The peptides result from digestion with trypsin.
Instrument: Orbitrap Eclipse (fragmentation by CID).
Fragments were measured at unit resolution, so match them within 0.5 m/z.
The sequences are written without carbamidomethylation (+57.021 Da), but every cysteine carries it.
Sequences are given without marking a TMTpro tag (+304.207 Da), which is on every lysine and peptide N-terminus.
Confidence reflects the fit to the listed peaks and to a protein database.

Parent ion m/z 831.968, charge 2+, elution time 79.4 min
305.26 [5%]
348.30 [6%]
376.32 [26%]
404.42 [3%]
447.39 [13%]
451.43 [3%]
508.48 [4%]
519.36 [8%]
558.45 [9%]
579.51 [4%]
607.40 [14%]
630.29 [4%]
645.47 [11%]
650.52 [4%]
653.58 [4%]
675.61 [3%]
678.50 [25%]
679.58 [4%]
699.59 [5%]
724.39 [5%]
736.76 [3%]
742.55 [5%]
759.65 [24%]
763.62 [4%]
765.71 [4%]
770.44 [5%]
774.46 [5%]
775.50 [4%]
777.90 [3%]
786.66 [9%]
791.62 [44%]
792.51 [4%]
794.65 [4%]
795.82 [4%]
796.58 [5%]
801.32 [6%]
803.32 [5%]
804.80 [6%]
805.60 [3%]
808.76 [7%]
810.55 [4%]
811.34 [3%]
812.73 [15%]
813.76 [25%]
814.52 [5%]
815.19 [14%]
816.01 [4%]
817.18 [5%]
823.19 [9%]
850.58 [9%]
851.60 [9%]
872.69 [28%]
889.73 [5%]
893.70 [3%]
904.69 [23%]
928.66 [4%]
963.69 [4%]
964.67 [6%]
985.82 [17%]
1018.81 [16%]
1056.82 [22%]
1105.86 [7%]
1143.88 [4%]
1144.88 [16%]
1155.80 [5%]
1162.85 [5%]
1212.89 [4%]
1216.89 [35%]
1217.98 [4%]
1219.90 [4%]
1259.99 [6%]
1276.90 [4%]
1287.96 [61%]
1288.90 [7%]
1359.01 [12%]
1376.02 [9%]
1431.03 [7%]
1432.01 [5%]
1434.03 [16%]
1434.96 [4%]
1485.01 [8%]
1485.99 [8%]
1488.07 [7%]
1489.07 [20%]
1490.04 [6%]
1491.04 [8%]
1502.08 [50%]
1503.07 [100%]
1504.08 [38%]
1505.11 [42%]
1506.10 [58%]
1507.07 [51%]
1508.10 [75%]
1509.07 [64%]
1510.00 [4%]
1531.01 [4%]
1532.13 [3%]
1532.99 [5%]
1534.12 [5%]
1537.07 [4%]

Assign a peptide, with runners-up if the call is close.
1. AACALLNSGGGVIR: 99%

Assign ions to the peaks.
{"y13": 1287.96, "b5": 791.62, "y12": 1216.89, "y9": 872.69, "b1": 376.32, "b4": 678.50, "y8": 759.65, "b6": 904.69, "y11": 1056.82, "b13": 1489.07, "y10": 985.82, "b9-H2O": 1144.88, "b7": 1018.81, "b3": 607.40, "b2": 447.39, "y7": 645.47, "b12": 1376.02, "prec-H2O++": 823.19, "y6": 558.45, "b8": 1105.86, "y13 M+1": 1288.90, "b13 M+1": 1490.04, "b9": 1162.85, "y8-NH3": 742.55, "a4": 650.52, "a5": 763.62, "a3": 579.51, "b11": 1276.90, "b4 M+1": 679.58, "y12 M+1": 1217.98, "b5 M+1": 792.51, "b10": 1219.90}